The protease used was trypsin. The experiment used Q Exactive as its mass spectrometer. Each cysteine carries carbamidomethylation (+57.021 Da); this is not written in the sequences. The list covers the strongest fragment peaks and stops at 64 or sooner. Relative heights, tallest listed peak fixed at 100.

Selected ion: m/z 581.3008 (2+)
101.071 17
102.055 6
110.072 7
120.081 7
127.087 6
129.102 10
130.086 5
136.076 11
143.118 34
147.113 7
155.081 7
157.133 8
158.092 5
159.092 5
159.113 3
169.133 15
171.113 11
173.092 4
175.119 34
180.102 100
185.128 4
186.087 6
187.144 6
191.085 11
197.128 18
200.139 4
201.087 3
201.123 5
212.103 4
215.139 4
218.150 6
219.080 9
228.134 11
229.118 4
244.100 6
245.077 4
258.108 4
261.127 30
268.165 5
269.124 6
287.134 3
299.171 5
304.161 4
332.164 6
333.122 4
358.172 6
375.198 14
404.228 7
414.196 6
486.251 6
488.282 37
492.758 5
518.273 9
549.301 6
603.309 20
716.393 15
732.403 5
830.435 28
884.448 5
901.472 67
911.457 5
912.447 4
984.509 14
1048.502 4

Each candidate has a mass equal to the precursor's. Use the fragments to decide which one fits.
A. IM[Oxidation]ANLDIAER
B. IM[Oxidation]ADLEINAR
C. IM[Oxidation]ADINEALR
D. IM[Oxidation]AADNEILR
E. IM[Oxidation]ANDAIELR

A - IM[Oxidation]ANLDIAER. The number of matched b and y ions is 11 for A, 6 for B, 7 for C, 6 for D and 7 for E.

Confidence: near certain
Assigned peaks: 901.47: y8, 488.28: y4, 175.12: y1, 261.13: b2, 830.44: y7, 603.31: y5, 197.13: b2-CH4SO, 716.39: y6, 984.51: y9-CH4SO, 375.20: y3, 332.16: b3, 549.30: p-CH4SO++, 414.20: int(ANLD), 358.17: y3-NH3, 102.06: imm. E, 299.17: int(ANL), 158.09: y1-NH3, 884.45: y8-NH3, 268.17: b3-CH4SO, 333.12: int(M[Oxidation]AN), 304.16: y2, 1048.50: y9, 287.13: y2-NH3